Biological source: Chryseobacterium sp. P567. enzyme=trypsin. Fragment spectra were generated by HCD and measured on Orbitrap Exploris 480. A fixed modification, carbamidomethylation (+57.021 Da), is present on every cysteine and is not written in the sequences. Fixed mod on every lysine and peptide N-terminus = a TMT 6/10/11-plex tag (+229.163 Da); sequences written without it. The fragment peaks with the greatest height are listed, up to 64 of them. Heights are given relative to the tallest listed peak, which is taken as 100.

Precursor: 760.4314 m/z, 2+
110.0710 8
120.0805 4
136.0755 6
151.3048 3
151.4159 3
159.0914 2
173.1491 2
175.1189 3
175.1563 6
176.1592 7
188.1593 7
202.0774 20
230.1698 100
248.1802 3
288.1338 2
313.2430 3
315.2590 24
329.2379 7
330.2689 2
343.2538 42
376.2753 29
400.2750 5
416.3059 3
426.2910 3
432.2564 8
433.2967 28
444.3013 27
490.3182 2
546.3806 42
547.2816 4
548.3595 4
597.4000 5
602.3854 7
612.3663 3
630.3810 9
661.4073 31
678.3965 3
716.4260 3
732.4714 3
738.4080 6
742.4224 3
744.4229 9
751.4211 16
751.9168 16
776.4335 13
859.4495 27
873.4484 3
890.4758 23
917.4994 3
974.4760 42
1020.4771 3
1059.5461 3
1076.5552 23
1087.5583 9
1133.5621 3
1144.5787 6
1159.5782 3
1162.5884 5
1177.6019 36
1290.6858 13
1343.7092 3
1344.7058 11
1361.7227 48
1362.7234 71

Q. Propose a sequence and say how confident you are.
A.
* LTWNDDLGK, near certain, 99%

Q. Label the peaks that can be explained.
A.
159.0914	imm W
230.1698	tag ion
288.1338	int TW
315.2590	a1
343.2538	b1
376.2753	y1
416.3059	a2
426.2910	b2-H2O
433.2967	y2
444.3013	b2
546.3806	y3
602.3854	a3
612.3663	b3-H2O
630.3810	b3
661.4073	y4
716.4260	a4
744.4229	b4
751.4211	p-H2O 2+
751.9168	p-NH3 2+
776.4335	y5
859.4495	b5
873.4484	y6-NH3
890.4758	y6
974.4760	b6
1076.5552	y7
1087.5583	b7
1144.5787	b8
1177.6019	y8